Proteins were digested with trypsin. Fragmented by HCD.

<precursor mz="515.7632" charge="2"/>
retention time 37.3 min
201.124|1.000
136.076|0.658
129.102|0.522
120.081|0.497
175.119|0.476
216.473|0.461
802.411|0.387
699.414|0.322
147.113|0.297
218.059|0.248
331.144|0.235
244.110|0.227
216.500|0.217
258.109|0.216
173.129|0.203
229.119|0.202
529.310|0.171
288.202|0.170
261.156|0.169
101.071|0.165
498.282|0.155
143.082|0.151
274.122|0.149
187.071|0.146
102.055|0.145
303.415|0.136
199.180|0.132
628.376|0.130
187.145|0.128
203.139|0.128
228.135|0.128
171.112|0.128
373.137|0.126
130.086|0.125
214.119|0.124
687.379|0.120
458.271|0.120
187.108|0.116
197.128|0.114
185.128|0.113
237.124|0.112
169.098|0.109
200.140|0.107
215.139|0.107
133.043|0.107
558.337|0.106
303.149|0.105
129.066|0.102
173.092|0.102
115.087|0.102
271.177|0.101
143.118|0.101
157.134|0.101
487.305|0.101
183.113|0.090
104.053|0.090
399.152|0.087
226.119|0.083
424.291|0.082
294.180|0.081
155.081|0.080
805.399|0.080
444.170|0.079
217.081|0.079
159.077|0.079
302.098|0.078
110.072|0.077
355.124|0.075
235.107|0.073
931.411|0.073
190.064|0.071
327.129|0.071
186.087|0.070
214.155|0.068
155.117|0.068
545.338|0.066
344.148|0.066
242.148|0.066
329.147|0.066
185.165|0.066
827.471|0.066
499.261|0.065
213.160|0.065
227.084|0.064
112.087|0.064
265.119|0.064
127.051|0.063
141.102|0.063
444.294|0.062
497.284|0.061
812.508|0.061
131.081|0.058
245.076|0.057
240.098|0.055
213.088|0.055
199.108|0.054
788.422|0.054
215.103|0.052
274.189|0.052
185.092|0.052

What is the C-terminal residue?
R, that is, arginine.

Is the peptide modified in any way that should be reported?
No modifications to list.

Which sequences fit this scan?
DLDENGIVR (prob. 0.99)

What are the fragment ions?
ion	m/z
E immonium	102.055
R-NH3 immonium	112.087
y(1)	175.119
a(2)	201.124
b(2)	229.119
y(2)	274.189
b(3)	344.148
y(4)	444.294
y(5)	558.337
y(6)	687.379
y(7)	802.411

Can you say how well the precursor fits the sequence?
Compared with the calculated m/z (515.7618), the error amounts to +2.7 ppm.

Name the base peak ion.
m/z 201.124 is identified as a(2), representing the first 2 residues (DL), charge 1+, minus CO.